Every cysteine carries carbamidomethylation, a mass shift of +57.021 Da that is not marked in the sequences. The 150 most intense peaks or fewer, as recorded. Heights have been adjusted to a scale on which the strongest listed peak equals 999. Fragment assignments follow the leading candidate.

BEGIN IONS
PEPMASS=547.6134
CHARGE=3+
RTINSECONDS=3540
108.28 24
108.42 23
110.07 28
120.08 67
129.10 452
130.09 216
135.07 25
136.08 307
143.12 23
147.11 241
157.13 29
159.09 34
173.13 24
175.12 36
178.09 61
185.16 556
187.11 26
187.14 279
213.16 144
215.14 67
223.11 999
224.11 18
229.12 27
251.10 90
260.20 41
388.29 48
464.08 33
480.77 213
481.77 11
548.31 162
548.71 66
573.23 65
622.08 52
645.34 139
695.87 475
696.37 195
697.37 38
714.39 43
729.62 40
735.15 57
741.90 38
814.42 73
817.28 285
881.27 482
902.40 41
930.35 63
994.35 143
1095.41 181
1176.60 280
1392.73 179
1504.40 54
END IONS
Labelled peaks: y1-18 = 129.10, y1-17 = 130.09, imm. Y = 136.08, y1 = 147.11, imm. W = 159.09, TI-28 internal = 187.14, TI internal = 215.14, a2 = 223.11, a2 isotope = 224.11, DL internal = 229.12, b2 = 251.10, y3 = 388.29, y7^2+ = 480.77, y10^2+ = 645.34, y11^2+ = 695.87, y11^2+ isotope = 696.37, y9 = 1176.60
Best candidate: SYTITDWRDDLKK (0.98)
Molecular formula: C73H113N19O24; Theoretical neutral mass: 1639.8206 Da; Share of listed intensity explained: 56%; Cleavages seen: 6 of 12; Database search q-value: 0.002; Protein match: Dynein, axonemal, heavy chain 3, isoform D (Dnah3, Q9VZ77); Residues: 2680-2692; Organism: Drosophila melanogaster

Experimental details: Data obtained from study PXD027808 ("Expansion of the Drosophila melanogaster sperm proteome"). The sample is from Drosophila melanogaster. The sample: strain: w1118; material: sperm from seminal vesicles; time: 7 days old; medium: cornmeal medium. The proteins had been digested by trypsin. Source instrument: Q Exactive.